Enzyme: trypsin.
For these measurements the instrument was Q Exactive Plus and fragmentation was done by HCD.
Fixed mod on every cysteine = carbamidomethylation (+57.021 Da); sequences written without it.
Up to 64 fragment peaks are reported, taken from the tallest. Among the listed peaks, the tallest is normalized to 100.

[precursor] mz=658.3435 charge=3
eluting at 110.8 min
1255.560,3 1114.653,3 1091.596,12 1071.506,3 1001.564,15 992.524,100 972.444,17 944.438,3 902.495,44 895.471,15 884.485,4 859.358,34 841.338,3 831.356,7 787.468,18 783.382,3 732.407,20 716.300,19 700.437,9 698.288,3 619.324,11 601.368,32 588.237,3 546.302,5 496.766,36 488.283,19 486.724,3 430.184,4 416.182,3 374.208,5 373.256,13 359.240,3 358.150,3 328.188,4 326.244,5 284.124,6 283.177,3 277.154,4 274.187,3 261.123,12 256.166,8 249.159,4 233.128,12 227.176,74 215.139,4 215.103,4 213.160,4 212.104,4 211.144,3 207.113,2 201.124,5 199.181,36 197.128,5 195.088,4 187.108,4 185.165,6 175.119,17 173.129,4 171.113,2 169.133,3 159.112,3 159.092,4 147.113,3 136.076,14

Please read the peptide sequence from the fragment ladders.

Taking the precursor at m/z 658.3435 with its charge of 3+, we get a neutral mass of 1972.009 Da.

The y series is read from the C-terminus and starts from water plus a proton (19.018):
y1 175.119: +156.101 = R
y2 274.187: +99.068 = V
y3 373.256: +99.069 = V
y4 488.283: +115.027 = D
y5 601.368: +113.085 = L/I
y6 700.437: +99.069 = V
y7 787.468: +87.031 = S
y8 902.495: +115.027 = D
y9 1001.564: +99.069 = V
y10 1114.653: +113.089 = L/I
How far from the last y ion to MH+? 858.36 = a gap that this step does not resolve

In the b series, reading runs from the N-terminus and begins at a proton (1.007):
b2 195.088: +194.081 = a gap that could be G + H
b3 358.150: +163.062 = Y
b5 588.237: +230.087 = a gap that could be E + T
b? 716.300: +128.063 = a gap that could be Q, or A + G
b? 859.358: +143.058 = E(+14.02)
b? 972.444: +113.086 = L/I
b? 1071.506: +99.062 = V

These singly charged ions give only part of the sequence: [194.081 Da]Y[230.087 Da][128.063 Da]E[+14.0157]LVDSVLDVVR. L is written for L/I.

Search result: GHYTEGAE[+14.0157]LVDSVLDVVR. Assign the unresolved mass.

Gap 194.081 -> GH (194.080)
Gap 230.087 -> TE (230.090)
Gap 128.063 -> GA (128.059)
The whole peptide comes to 1971.990 Da, against 1972.009 measured.

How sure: 90%
Peak labels: 175.119 (y1), 274.187 (y2), 373.256 (y3), 488.283 (y4), 601.368 (y5), 700.437 (y6), 787.468 (y7), 902.495 (y8), 1001.564 (y9), 1114.653 (y10), 195.088 (b2), 358.150 (b3), 588.237 (b5), 716.300 (b7), 859.358 (b8), 430.184 (b8++), 972.444 (b9), 486.724 (b9++), 1071.506 (b10), 884.485 (y8-H2O), 698.288 (b7-H2O), 1255.560 (b12-H2O), 328.188 (int(AE[+14.0157]L)), 136.076 (immonium Y)